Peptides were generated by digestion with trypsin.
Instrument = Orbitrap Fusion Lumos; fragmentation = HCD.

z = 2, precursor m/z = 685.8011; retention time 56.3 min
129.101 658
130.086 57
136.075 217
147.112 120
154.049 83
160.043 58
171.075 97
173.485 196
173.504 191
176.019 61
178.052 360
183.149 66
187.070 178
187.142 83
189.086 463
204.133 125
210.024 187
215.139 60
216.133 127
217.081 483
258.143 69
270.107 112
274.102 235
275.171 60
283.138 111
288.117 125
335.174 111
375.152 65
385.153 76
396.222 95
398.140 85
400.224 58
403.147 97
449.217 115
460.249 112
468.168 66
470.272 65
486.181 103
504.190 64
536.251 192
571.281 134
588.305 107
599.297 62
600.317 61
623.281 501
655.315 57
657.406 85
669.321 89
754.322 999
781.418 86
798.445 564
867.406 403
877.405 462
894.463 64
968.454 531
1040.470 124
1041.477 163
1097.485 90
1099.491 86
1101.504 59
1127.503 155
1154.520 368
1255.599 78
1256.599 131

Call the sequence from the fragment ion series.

The precursor ion at m/z 685.8011 carries charge 2+, so its neutral mass is 1369.588 Da.

y series (read from the C-terminus; start 19.018, water plus a proton):
y1 147.112: +128.094 = K
y2 204.133: +57.021 = G
y3 335.174: +131.041 = M
y4 449.217: +114.043 = N
y5 536.251: +87.034 = S
y6 623.281: +87.030 = S
y7 754.322: +131.041 = M
y8 867.406: +113.084 = L/I
y9 968.454: +101.048 = T
y10 1097.485: +129.031 = E
y11 1154.520: +57.035 = G
Whole peptide (MH+) minus the last y ion: 216.07 = a mass that would fit D + T, or E + S

b-ion series, N-terminus onward, starting at 1.007 (a proton):
b2 217.081: +216.074 = a mass that would fit D + T, or E + S
b3 274.102: +57.021 = G
b4 403.147: +129.045 = E
b5 504.190: +101.043 = T

Putting the steps together: (216.074 Da)GETLMSSNMGK. This is not a full sequence. Read L as L or I.

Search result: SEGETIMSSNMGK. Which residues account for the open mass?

- SE: calculated 216.075, observed 216.074
Calculated mass 1369.585 Da; observed 1369.588 Da.

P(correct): 99%
Peak labels:
y1-18: 129.101
y1-17: 130.086
y1: 147.112
internal EG: 187.070
internal TI-28: 187.142
a2: 189.086
y2: 204.133
internal TI: 215.139
b2: 217.081
internal GET-18: 270.107
b3: 274.102
internal GET: 288.117
y3: 335.174
a4: 375.152
b4: 403.147
y4: 449.217
b5-18: 486.181
b5: 504.190
y5: 536.251
y6: 623.281
y7: 754.322
y8: 867.406
y9: 968.454
y10: 1097.485
y11: 1154.520
Looks chimeric with: VRVDEYDYSKPIQGQQK [z=3] - y2 275.171, y4 460.249, b4 470.272, y5 588.305, y7 798.445, b7 877.405, b8 1040.470, b9 1127.503, b10 1255.599